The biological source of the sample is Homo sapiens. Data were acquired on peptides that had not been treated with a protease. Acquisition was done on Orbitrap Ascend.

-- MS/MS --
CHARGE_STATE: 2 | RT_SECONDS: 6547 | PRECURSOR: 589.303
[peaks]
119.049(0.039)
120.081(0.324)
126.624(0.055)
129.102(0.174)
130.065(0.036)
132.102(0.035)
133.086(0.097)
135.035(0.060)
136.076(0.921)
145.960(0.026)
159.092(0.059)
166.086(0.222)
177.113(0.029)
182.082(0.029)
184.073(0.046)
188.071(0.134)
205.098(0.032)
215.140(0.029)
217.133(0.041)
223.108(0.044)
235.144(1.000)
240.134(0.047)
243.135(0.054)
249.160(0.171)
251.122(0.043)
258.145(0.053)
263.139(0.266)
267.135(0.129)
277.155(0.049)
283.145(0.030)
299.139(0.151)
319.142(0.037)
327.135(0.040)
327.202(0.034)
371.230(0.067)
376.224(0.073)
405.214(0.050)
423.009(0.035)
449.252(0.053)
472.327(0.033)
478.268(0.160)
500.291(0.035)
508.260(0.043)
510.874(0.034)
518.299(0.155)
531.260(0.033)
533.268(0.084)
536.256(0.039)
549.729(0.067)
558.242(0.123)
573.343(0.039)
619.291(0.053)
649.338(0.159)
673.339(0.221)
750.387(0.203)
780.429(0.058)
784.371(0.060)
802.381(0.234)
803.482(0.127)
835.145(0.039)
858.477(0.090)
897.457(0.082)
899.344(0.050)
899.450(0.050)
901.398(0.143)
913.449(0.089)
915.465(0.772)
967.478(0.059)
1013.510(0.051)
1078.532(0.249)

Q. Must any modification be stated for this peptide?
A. No modification to report.

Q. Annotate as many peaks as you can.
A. 120.081 -> immonium F | 136.076 -> immonium Y | 166.086 -> y1 | 215.140 -> internal LE-CO | 235.144 -> a2 | 240.134 -> internal EK-H2O | 243.135 -> internal LE | 249.160 -> internal YL-CO | 258.145 -> internal EK | 263.139 -> b2 | 267.135 -> y2 | 277.155 -> internal YL | 371.230 -> internal LEK | 376.224 -> b3 | 405.214 -> internal EKF | 508.260 -> internal KFMT | 518.299 -> internal LEKF | 531.260 -> y8-NH3++ | 536.256 -> internal EKFM | 673.339 -> y5 | 780.429 -> b6 | 784.371 -> y6-H2O | 802.381 -> y6 | 897.457 -> y7-H2O | 915.465 -> y7 | 1078.532 -> y8

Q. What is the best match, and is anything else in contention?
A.
#1 VYLEKFMTF 99%

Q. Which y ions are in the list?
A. y1, y2, y5, y6, y7 and y8.

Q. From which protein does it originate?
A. Cohesin subunit SA-2 (STAG2, Q8N3U4), residues 1020 to 1028.

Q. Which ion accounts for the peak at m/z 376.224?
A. At m/z 376.224: b3, corresponding to the first 3 residues (VYL), charge 1+.

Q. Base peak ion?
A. The identity of the m/z 235.144 peak is a2: the first 2 residues (VY), charge 1+, minus CO.